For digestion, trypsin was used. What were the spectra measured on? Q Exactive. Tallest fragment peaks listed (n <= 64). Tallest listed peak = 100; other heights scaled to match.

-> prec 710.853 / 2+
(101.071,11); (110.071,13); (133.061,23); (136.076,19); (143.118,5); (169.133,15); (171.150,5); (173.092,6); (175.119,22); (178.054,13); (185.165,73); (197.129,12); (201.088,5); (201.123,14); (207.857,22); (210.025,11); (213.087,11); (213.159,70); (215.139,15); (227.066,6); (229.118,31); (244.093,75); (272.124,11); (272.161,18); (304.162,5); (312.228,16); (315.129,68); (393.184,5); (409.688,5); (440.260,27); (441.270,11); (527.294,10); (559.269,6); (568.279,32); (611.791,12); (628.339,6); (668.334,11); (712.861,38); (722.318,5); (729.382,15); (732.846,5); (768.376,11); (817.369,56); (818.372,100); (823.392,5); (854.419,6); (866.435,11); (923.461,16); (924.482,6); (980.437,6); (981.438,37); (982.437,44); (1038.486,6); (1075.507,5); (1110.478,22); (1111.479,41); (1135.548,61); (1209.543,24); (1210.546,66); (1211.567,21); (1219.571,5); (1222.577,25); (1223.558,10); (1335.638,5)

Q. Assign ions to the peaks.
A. imm Y (136.076) | y1 (175.119) | a2 (185.165) | b2 (213.159) | y2 (304.162) | b3 (312.228) | b4 (441.270) | y7 (817.369) | y8 (980.437)

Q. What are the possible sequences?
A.
#1 IVVEYPSAEEER - 99%